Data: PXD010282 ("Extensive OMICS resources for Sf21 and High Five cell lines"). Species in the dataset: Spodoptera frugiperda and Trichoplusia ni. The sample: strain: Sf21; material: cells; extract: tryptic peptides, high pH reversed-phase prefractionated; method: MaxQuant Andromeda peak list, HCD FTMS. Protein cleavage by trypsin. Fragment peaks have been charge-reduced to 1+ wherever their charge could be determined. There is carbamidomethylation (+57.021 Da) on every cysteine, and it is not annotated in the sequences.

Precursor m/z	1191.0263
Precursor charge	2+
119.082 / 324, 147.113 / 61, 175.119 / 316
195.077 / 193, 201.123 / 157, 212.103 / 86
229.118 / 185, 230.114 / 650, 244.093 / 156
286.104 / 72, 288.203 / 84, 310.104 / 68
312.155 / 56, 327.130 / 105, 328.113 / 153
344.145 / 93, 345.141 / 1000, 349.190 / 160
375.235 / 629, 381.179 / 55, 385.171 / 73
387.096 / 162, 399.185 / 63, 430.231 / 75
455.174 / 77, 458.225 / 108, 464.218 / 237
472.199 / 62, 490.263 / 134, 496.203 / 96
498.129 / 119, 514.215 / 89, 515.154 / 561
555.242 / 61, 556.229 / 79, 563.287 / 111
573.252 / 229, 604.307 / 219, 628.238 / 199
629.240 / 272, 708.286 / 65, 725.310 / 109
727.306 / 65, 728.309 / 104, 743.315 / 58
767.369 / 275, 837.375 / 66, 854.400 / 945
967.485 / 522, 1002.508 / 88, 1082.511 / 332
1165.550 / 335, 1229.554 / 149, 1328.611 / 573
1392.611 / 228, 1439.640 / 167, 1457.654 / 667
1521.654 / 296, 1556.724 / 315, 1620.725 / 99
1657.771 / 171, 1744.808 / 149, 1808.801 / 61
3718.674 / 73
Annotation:
y1 175.119
int(TV) 201.123
b2-18 212.103
int(DL) 229.118
b2 230.114
int(QD) 244.093
y2 288.203
b3-18 327.130
b3-17 328.113
int(DLD) 344.145
b3 345.141
y3 375.235
a4 430.231
b4 458.225
y4 490.263
b5-18 555.242
b5-17 556.229
b5 573.252
y5 604.307
b7-18 743.315
y6 767.369
y7-17 837.375
y7 854.400
y8 967.485
y9 1082.511
y10-64 1165.550
y10 1229.554
y11-64 1328.611
y11 1392.611
y12-64 1457.654
y12 1521.654
y13-64 1556.724
y13 1620.725
y14-64 1657.771
y15-64 1744.808
y15 1808.801
Sequence: TQDLDSTVEYM(ox)DISYNDSIR
Match confidence: 99%
Runners-up: none
Mods: oxidation on M11 | Formula: C99H153N25O41S | Monoisotopic mass: 2380.0377 Da | Precursor mass error: +0.2 ppm | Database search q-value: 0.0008 | Observed mass: 2380.038 Da | Residues whose order the peaks leave open: T1-Q2, S6-T7